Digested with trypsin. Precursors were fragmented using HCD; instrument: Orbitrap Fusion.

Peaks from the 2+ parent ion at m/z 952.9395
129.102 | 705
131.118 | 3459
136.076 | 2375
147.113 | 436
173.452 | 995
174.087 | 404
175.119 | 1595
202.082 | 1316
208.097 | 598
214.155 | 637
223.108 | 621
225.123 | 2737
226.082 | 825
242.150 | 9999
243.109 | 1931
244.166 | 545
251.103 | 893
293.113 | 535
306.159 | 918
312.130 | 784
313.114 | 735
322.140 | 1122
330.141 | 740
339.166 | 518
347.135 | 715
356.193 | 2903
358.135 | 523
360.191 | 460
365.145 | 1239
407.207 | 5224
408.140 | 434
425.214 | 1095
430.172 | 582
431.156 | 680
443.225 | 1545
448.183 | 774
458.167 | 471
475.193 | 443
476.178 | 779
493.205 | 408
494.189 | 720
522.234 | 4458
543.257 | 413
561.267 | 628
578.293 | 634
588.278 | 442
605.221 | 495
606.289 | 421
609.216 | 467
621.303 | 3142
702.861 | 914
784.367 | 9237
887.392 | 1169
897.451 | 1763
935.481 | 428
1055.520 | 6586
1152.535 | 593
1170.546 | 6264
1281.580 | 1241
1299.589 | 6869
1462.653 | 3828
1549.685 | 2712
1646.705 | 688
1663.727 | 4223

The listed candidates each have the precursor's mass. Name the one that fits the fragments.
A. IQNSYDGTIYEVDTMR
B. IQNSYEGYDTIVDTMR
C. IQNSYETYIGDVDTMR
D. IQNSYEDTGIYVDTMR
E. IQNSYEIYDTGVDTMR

Candidate D. Tally of matched b and y ions: 13 for A, 14 for B, 14 for C, 17 for D and 14 for E.

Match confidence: very strong
Matched peaks: 136.076: imm(Y) | 174.087: int(NS-CO) | 175.119: y1 | 202.082: int(NS) | 214.155: a2 | 223.108: int(SY-CO) | 225.123: b2-NH3 | 242.150: b2 | 243.109: int(QN) | 251.103: int(SY) | 293.113: int(YE) | 306.159: y2 | 312.130: int(QNS-H2O) | 330.141: int(QNS) | 339.166: b3-NH3 | 347.135: int(NSY-H2O) | 356.193: b3 | 365.145: int(NSY) | 407.207: y3 | 408.140: int(YED) | 425.214: b4-H2O | 443.225: b4 | 493.205: int(QNSY) | 494.189: int(NSYE) | 522.234: y4 | 578.293: a5 | 588.278: b5-H2O | 606.289: b5 | 621.303: y5 | 784.367: y6 | 887.392: y15-H2O++ | 897.451: y7 | 1055.520: y9 | 1152.535: y10-H2O | 1170.546: y10 | 1281.580: y11-H2O | 1299.589: y11 | 1462.653: y12 | 1549.685: y13 | 1646.705: y14-NH3 | 1663.727: y14